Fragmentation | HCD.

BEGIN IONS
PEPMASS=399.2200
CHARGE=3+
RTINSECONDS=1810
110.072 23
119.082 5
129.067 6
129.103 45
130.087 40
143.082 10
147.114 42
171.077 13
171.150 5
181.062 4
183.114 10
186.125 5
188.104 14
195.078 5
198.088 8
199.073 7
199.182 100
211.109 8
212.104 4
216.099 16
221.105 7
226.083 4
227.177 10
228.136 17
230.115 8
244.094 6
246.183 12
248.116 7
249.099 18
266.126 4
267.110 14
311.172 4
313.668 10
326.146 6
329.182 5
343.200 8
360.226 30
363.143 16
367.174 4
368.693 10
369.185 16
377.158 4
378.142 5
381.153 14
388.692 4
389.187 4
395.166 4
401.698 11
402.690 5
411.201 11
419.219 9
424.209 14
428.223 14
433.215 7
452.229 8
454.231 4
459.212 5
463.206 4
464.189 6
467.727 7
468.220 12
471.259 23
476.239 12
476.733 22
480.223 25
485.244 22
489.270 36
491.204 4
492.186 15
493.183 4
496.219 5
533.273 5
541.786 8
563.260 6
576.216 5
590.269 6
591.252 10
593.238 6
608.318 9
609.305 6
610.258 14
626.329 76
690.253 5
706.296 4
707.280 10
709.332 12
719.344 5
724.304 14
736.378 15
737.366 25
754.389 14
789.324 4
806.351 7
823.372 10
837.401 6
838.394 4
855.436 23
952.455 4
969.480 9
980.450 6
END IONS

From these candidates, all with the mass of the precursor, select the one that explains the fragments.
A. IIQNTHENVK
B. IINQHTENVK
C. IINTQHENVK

Selected: C, IINTQHENVK.

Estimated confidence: very high
Ions assigned:
ion	m/z
y(1)	147.114
y(2)	246.183
y(3)	360.226
y(4)	489.270
y(5)	626.329
y(5)^2+	313.668
y(6)	754.389
y(7)	855.436
y(7)^2+	428.223
y(8)	969.480
y(8)^2+	485.244
y(9)^2+	541.786
b(2)	227.177
y(1)-H2O	129.103
y(1)-NH3	130.087
y(3)-NH3	343.200
y(4)-H2O	471.259
y(5)-H2O	608.318
y(5)-NH3	609.305
y(6)-H2O	736.378
y(6)-NH3	737.366
y(6)-H2O^2+	368.693
y(6)-NH3^2+	369.185
y(7)-H2O^2+	419.219
y(8)-NH3	952.455
y(8)-H2O^2+	476.239
y(8)-NH3^2+	476.733
y(9)-NH3^2+	533.273
a(2)	199.182
int NT-CO	188.104
int NT-H2O	198.088
int TQ-H2O	212.104
int NT	216.099
int EN-H2O	226.083
int IN	228.136
int TQ	230.115
int EN	244.094
int HE-H2O	249.099
int QH	266.126
int HE	267.110
int INT-H2O	311.172
int INT	329.182
int HEN-H2O	363.143
int TQH	367.174
int HEN	381.153
int HENV	480.223
int TQHE	496.219
immonium H	110.072